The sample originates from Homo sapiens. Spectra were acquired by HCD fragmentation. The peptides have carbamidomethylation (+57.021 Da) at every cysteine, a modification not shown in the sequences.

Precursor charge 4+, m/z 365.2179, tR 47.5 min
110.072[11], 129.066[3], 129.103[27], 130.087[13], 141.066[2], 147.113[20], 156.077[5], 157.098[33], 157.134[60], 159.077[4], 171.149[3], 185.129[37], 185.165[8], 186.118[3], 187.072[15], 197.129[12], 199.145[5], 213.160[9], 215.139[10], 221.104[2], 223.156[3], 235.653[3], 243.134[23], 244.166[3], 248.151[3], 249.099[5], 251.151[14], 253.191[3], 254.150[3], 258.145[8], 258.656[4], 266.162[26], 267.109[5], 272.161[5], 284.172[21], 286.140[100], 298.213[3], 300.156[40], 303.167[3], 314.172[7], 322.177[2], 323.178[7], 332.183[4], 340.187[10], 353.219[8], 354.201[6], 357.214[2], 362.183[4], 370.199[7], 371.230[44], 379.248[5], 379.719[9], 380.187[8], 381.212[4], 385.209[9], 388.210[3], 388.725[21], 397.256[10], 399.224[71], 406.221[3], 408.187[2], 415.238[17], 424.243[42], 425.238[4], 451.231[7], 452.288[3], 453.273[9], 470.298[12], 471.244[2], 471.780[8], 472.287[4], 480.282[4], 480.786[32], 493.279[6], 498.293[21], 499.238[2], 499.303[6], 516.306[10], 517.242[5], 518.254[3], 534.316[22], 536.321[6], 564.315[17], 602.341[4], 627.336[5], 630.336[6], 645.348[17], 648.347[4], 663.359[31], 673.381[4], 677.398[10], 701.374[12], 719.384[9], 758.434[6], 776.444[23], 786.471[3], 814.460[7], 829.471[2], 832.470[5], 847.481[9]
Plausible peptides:
  VGEIVLALEHLHK	very high
Elemental formula: C67H112N18O18
Calculated monoisotopic mass: 1456.8402 Da
Precursor mass error: +1.6 ppm
Bond coverage: 11 of 12
Species: Homo sapiens
Stretches of unproven order: V1-G2
Fragment ions:
ion	m/z
H immonium	110.072
a_2	129.103
y_1-NH3	130.087
y_1	147.113
b_2	157.098
LA-CO internal	157.134
GE-CO internal	159.077
LA internal	185.129
IV-CO internal	185.165
GE internal	187.072
IV internal	213.160
EI-CO internal	215.139
HL-CO internal	223.156
EI internal	243.134
EH-H2O internal	249.099
HL internal	251.151
a_3	258.145
y_2-H2O	266.162
EH internal	267.109
y_2	284.172
b_3	286.140
LAL internal	298.213
GEI internal	300.156
ALE internal	314.172
y_5-H2O^2	323.178
y_5^2	332.183
a_4	371.230
y_3-H2O	379.248
y_6-H2O^2	379.719
b_4-H2O	381.212
HLH internal	388.210
y_6^2	388.725
y_3	397.256
b_4	399.224
y_7-H2O^2	415.238
y_7^2	424.243
ALEH internal	451.231
a_5	470.298
y_8-H2O^2	471.780
b_5-H2O	480.282
y_8^2	480.786
LEHL internal	493.279
b_5	498.293
y_4-H2O	516.306
y_4	534.316
y_5-H2O	645.348
y_5	663.359
y_6-H2O	758.434
y_6	776.444
y_7-H2O	829.471
y_7	847.481